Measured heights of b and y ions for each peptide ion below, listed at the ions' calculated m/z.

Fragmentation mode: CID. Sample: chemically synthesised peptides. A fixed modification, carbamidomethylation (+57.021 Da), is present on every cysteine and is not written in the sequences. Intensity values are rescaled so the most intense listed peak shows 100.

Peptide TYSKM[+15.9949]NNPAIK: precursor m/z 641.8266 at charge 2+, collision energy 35
260.197 8 y2
265.118 8 b2
331.234 2 y3
352.150 4 b3
371.165 1 b6++
402.208 1 y7++
428.187 26 b7++
428.287 26 y4
466.255 14 y8++
476.713 1 b8++
480.245 5 b4
509.771 100 y9++
512.232 10 b9++
542.330 7 y5
568.774 8 b10++
591.303 13 y10++
627.281 6 b5
656.373 14 y6
741.324 4 b6
803.408 38 y7
855.367 17 b7
931.503 9 y8
952.419 1 b8
1018.535 27 y9
1023.456 14 b9
1136.541 19 b10

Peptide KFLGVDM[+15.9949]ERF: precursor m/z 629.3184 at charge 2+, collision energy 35
273.176 1 b5++
276.171 17 b2
322.187 13 y2
357.150 1 y5++
389.255 22 b3
404.207 1 b7++
406.684 2 y6++
435.195 2 y7++
446.276 7 b4
451.230 6 y3
491.737 6 y8++
545.345 24 b5
546.779 30 b9++
565.271 19 y9++
660.372 41 b6
713.292 45 y5
807.407 3 b7
812.361 15 y6
869.382 100 y7
936.450 9 b8
982.466 95 y8
1092.551 1 b9
1129.535 75 y9

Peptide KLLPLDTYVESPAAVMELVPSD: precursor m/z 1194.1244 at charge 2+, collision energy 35
355.270 2 b3
417.198 5 y4
452.323 1 b4
530.282 1 y5
565.407 2 b5
630.348 1 b11++
659.325 2 y6
678.874 2 b12++
680.434 4 b6
714.393 3 b13++
781.482 7 b7
790.365 5 y7
799.445 12 b15++
864.966 9 b16++
889.434 3 y8
929.487 28 b17++
944.545 12 b8
960.471 4 y9
986.029 54 b18++
1031.508 2 y10
1035.563 100 b19++
1043.614 25 b9
1084.090 2 b20++
1127.606 10 b21++
1128.561 16 y11
1172.656 23 b10
1215.593 3 y12
1259.688 18 b11
1344.635 7 y13
1356.741 4 b12
1427.778 5 b13
1443.704 4 y14
1498.815 9 b14
1597.884 12 b15
1606.767 1 y15
1707.815 3 y16
1728.924 5 b16
1822.842 1 y17
1857.967 4 b17
1935.926 1 y18
1971.051 8 b18

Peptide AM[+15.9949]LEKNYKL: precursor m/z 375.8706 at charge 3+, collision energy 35
132.102 2 y1
212.134 1 y3++
219.080 11 b2
260.197 3 y2
269.155 3 y4++
295.154 2 b5++
332.164 7 b3
333.203 9 y5++
397.724 7 y6++
423.260 6 y3
433.707 1 b7++
454.266 100 y7++
461.206 3 b4
497.755 5 b8++
527.784 20 y8++
537.303 6 y4
589.301 2 b5
665.398 2 y5
703.344 1 b6
794.441 1 y6
866.408 1 b7

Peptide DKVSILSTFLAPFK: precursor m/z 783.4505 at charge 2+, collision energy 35
244.129 7 b2
294.181 4 y2
343.198 16 b3
372.219 1 b7++
391.234 46 y3
412.239 2 y7++
430.230 6 b4
455.755 1 y8++
462.271 40 y4
496.277 1 b9++
512.297 1 y9++
543.314 27 b5
575.355 11 y5
588.337 1 b11++
612.355 1 y11++
636.864 1 b12++
656.398 33 b6
661.890 1 y12++
722.424 17 y6
725.937 20 y13++
743.430 13 b7
823.471 24 y7
844.477 8 b8
910.503 78 y8
991.546 8 b9
1023.587 100 y9
1104.630 39 b10
1136.671 22 y10
1175.667 62 b11
1223.703 86 y11
1272.720 1 b12
1322.772 40 y12
1419.788 4 b13

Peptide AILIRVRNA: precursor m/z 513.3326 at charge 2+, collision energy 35
185.128 5 b2
204.098 1 y2
298.213 5 b3
308.188 1 y5++
360.199 2 y3
364.730 1 y6++
411.297 1 b4
411.787 16 b7++
421.272 5 y7++
459.267 8 y4
468.809 32 b8++
477.814 100 y8++
567.398 3 b5
615.369 1 y5
666.466 1 b6
728.453 1 y6
822.567 1 b7
841.537 1 y7

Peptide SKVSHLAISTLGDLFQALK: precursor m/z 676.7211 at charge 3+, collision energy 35
216.134 1 b2
230.150 1 y4++
260.197 3 y2
315.203 1 b3
326.692 1 b6++
331.234 4 y3
360.226 1 y6++
362.211 2 b7++
402.235 1 b4
418.753 8 b8++
446.250 1 y8++
459.293 7 y4
462.269 4 b9++
502.792 3 y9++
512.793 24 b10++
539.294 2 b5
553.316 4 y10++
569.335 100 b11++
596.832 5 y11++
597.846 23 b12++
606.361 20 y5
652.378 3 b6
653.374 5 y12++
655.359 21 b13++
688.893 1 y13++
711.901 28 b14++
719.445 8 y6
723.415 5 b7
745.435 3 y14++
785.435 20 b15++
813.964 2 y15++
834.472 18 y7
836.499 10 b8
849.465 19 b16++
857.480 4 y16++
884.983 18 b17++
891.493 98 y8
907.015 3 y17++
923.531 5 b9
941.525 68 b18++
1004.578 14 y9
1024.579 6 b10
1105.625 4 y10
1137.663 1 b11
1192.657 5 y11
1194.684 1 b12
1305.741 1 y12
1309.711 1 b13
1376.778 1 y13

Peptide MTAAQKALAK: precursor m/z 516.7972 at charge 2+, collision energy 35
147.113 5 y1
218.150 10 y2
233.095 11 b2
304.133 26 b3
316.165 4 b6++
331.234 9 y3
351.684 1 b7++
365.235 5 y7++
375.170 7 b4
400.753 100 y8++
402.271 23 y4
408.226 19 b8++
443.744 14 b9++
451.277 35 y9++
503.228 12 b5
530.366 16 y5
631.323 10 b6
658.425 25 y6
702.360 12 b7
729.462 42 y7
800.499 62 y8
815.444 24 b8
886.482 39 b9
901.547 25 y9

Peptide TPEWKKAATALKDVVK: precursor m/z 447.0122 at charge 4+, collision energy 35
147.113 3 y1
173.128 1 y3++
199.108 4 b2
230.642 1 y4++
234.490 1 y6+++
246.181 1 y2
258.169 1 y7+++
281.157 1 b7+++
291.852 1 y8+++
294.689 1 y5++
315.531 1 y9+++
321.666 1 b5++
328.150 2 b3
338.519 1 b9+++
339.210 1 y10+++
345.250 5 y3
351.231 1 y6++
362.198 1 b10+++
381.908 6 y11+++
385.713 2 b6++
386.750 1 y7++
421.232 2 b7++
424.606 2 y12+++
437.274 1 y8++
442.591 1 b12+++
456.751 1 b8++
460.277 7 y4
472.792 3 y9++
480.933 9 b13+++
486.633 18 y13+++
507.274 1 b9++
508.311 15 y10++
513.956 5 b14+++
514.230 5 b4
529.647 19 y14+++
542.793 5 b10++
546.979 11 b15+++
561.998 100 y15+++
572.358 7 y11++
588.372 4 y5
599.335 5 b11++
636.406 1 y12++
642.325 2 b5
663.382 2 b12++
701.456 1 y6
720.896 3 b13++
729.446 4 y13++
770.420 4 b6
770.430 4 b14++
772.493 1 y7
793.967 1 y14++
819.964 1 b15++
841.457 1 b7
842.493 1 y15++
873.540 1 y8
912.494 1 b8
944.578 1 y9
1013.541 1 b9
1015.615 1 y10
1084.579 1 b10
1143.710 1 y11
1197.663 1 b11

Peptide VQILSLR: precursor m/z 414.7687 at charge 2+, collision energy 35
175.119 1 y1
228.134 46 b2
244.663 1 y4++
288.203 3 y2
301.205 1 y5++
341.218 16 b3
365.235 6 y6++
375.235 12 y3
454.302 4 b4
488.319 35 y4
541.334 1 b5
601.403 100 y5
654.419 1 b6
729.462 2 y6

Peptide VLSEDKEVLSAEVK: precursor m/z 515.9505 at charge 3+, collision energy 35
147.113 1 y1
213.160 14 b2
246.181 5 y2
267.150 2 y5++
300.192 1 b3
323.692 8 y6++
373.226 2 y7++
375.224 1 y3
401.203 2 b7++
429.234 2 b4
437.748 1 y8++
446.261 7 y4
450.737 10 b8++
507.279 21 b9++
533.293 27 y5
544.261 2 b5
550.795 4 b10++
559.309 4 y10++
586.314 1 b11++
623.830 4 y11++
646.377 16 y6
650.835 6 b12++
667.346 100 y12++
672.356 1 b6
700.369 1 b13++
723.888 12 y13++
745.445 2 y7
801.399 6 b7
874.488 1 y8
900.467 7 b8
1002.583 1 y9
1013.551 1 b9
1100.583 1 b10
1117.610 1 y10
1246.652 1 y11
1300.663 1 b12

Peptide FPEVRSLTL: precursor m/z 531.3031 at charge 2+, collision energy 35
233.150 9 y2
245.128 6 b2
295.187 1 y5++
315.174 1 b5++
344.721 1 y6++
346.234 1 y3
358.690 1 b6++
374.171 4 b3
409.243 1 y7++
415.232 5 b7++
433.266 1 y4
457.769 100 y8++
465.756 14 b8++
473.239 2 b4
589.367 8 y5
629.341 3 b5
688.435 11 y6
716.373 1 b6
817.478 28 y7
829.457 14 b7
914.531 7 y8
930.504 4 b8

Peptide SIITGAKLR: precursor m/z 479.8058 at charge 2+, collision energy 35
175.119 2 y1
201.123 19 b2
244.171 1 y4++
272.682 3 y5++
288.203 5 y2
314.207 8 b3
323.206 25 y6++
336.208 1 b7++
379.748 100 y7++
415.255 6 b4
416.298 8 y3
436.290 4 y8++
487.335 6 y4
543.314 1 b6
544.357 43 y5
645.404 68 y6
671.409 1 b7
758.488 41 y7
784.493 3 b8
871.572 1 y8